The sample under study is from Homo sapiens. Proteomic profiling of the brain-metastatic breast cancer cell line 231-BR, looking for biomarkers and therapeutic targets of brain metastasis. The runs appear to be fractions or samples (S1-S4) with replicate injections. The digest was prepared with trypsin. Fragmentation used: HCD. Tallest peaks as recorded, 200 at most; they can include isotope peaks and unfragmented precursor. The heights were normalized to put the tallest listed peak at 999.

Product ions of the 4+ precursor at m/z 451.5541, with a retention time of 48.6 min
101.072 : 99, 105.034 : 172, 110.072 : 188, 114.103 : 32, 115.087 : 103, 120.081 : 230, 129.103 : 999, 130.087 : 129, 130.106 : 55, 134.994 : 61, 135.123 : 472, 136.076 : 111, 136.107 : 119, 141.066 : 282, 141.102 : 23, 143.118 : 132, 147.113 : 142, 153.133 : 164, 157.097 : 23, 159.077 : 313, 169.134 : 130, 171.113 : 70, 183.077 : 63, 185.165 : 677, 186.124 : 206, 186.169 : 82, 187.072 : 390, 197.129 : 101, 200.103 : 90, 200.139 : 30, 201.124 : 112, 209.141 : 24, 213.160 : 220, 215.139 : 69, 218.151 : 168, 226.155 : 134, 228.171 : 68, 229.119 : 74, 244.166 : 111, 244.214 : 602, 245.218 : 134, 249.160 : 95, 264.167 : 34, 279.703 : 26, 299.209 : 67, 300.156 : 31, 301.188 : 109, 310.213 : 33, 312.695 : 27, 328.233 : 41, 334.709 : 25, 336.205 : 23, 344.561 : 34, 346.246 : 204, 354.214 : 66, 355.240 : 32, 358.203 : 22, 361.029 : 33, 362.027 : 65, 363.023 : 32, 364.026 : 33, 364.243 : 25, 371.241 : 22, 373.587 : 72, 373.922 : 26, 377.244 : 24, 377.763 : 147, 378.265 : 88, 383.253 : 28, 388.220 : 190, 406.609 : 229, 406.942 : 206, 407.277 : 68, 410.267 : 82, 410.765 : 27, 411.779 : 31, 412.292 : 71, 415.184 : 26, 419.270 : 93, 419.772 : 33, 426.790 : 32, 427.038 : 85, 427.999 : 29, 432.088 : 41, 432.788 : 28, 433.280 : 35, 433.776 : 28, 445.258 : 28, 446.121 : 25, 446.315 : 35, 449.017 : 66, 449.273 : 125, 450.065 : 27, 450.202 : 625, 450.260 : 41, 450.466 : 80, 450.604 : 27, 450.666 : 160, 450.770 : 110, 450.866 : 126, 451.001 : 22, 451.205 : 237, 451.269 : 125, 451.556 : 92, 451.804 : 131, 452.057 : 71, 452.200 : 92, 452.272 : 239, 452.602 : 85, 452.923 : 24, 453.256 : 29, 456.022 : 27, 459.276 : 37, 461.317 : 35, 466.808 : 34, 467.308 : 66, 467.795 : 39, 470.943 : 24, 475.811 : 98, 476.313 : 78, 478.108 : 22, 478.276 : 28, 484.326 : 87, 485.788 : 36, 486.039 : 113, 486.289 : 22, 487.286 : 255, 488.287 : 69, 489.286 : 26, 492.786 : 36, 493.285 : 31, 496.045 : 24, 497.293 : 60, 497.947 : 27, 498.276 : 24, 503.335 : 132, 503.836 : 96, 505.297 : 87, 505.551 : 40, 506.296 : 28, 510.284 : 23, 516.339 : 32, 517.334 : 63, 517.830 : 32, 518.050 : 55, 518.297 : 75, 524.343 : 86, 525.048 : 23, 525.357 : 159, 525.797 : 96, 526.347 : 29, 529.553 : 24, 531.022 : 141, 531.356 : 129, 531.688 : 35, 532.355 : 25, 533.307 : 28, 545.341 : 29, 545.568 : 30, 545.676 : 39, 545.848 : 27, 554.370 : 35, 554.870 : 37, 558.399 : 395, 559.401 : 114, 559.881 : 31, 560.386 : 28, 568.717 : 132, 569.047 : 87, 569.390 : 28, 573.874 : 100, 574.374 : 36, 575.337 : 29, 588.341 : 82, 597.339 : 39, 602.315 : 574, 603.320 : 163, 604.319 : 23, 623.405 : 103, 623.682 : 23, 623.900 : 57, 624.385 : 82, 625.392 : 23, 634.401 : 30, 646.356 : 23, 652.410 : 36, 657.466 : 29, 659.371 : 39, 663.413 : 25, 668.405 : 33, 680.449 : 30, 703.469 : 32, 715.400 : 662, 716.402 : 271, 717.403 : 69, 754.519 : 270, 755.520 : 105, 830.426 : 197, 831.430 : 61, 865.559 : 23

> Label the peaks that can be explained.
101.072 = immonium Q, 129.103 = y1-H2O, 130.087 = y1-NH3, 130.106 = y1-H2O iso1, 147.113 = y1, 185.165 = a2, 186.169 = a2 iso1, 200.139 = y2-H2O, 201.124 = y2-NH3, 213.160 = b2, 218.151 = y2, 279.703 = y5(2+), 299.209 = int LGK, 310.213 = int PVI, 328.233 = y3-H2O, 346.246 = y3, 354.214 = int PKQ, 371.241 = int GKGK, 377.763 = y7(2+), 378.265 = y7(2+) iso1, 412.292 = int IVKA, 426.790 = y16(4+), 433.280 = y8-NH3(2+), 451.269 = int PKQP, 451.556 = p(4+), 451.804 = p(4+) iso1, 452.057 = p(4+) iso2, 461.317 = b9(2+), 516.339 = b10-H2O(2+), 531.022 = y15(3+), 531.356 = y15(3+) iso1, 531.688 = y15(3+) iso2, 554.370 = y10(2+), 554.870 = y10(2+) iso1, 558.399 = y5, 559.401 = y5 iso1, 568.717 = y16(3+), 569.047 = y16(3+) iso1, 573.874 = b11(2+), 574.374 = b11(2+) iso1, 623.405 = b12(2+), 657.466 = y6, 703.469 = y13(2+), 754.519 = y7, 755.520 = y7 iso1, 865.559 = y8-NH3

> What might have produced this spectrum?
VLGKGKLPKQPVIVKAK
Reliability: very high